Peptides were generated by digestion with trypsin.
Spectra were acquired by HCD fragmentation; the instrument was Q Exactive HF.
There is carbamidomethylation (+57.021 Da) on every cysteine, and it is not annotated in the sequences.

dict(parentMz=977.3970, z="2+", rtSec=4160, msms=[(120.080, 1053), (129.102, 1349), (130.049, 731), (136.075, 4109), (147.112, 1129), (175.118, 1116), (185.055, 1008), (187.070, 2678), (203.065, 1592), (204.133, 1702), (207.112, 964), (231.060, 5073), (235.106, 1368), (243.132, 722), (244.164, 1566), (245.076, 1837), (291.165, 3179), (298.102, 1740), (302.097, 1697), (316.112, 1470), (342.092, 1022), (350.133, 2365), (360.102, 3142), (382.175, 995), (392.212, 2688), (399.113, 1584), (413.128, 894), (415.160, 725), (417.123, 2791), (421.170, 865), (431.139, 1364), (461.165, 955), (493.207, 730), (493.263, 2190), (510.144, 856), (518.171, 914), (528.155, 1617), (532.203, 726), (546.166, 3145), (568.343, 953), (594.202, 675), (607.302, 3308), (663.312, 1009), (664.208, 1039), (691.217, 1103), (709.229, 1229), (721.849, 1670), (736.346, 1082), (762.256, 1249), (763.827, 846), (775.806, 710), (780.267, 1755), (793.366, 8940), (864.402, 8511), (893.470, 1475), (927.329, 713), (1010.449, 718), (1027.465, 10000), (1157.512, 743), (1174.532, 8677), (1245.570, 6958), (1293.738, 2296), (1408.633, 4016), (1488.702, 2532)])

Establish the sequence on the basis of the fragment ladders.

The precursor, m/z 977.3970 with charge state 2+, has neutral mass 1952.779 Da.

In the y series, reading runs from the C-terminus and begins at water plus a proton (19.018):
y1 147.112: +128.094 = K
y2 204.133: +57.021 = G
y3 291.165: +87.032 = S
y4 392.212: +101.047 = T
y5 493.263: +101.051 = T
y6 607.302: +114.039 = N
y7 736.346: +129.044 = E
y8 793.366: +57.020 = G
y9 864.402: +71.036 = A
y10 1027.465: +163.063 = Y
y11 1174.532: +147.067 = F
y12 1245.570: +71.038 = A
y13 1408.633: +163.063 = Y
Difference between MH+ and the last y ion: 545.15 = an unread stretch

b ladder (N-terminus first), start = proton (1.007):
b2 231.060: +230.053 = possibly D + D
b3 360.102: +129.042 = E
b4 417.123: +57.021 = G
b5 546.166: +129.043 = E
b6 709.229: +163.063 = Y
b7 780.267: +71.038 = A
b8 927.329: +147.062 = F

Sequence with mass gaps: <230.053>EGEYAFYAGENTTSGK.

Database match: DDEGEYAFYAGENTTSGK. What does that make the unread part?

230.053 = DD (calculated 230.054)
Peptide mass: 1952.791 Da (calculated).

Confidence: 0.99
Annotation: 147.112 -> y1; 204.133 -> y2; 291.165 -> y3; 392.212 -> y4; 493.263 -> y5; 607.302 -> y6; 736.346 -> y7; 793.366 -> y8; 864.402 -> y9; 1027.465 -> y10; 1174.532 -> y11; 1245.570 -> y12; 1408.633 -> y13; 231.060 -> b2; 360.102 -> b3; 417.123 -> b4; 546.166 -> b5; 709.229 -> b6; 780.267 -> b7; 927.329 -> b8; 129.102 -> y1-H2O; 1157.512 -> y11-NH3; 342.092 -> b3-H2O; 399.113 -> b4-H2O; 528.155 -> b5-H2O; 691.217 -> b6-H2O; 762.256 -> b7-H2O; 203.065 -> a2; 518.171 -> a5; 187.070 -> internal EG; 207.112 -> internal YA-CO; 235.106 -> internal YA; 245.076 -> internal DE; 298.102 -> internal EGE-H2O; 302.097 -> internal DEG; 316.112 -> internal EGE; 350.133 -> internal GEY; 382.175 -> internal YAF; 421.170 -> internal GEYA; 431.139 -> internal DEGE; 120.080 -> imm(F); 136.075 -> imm(Y)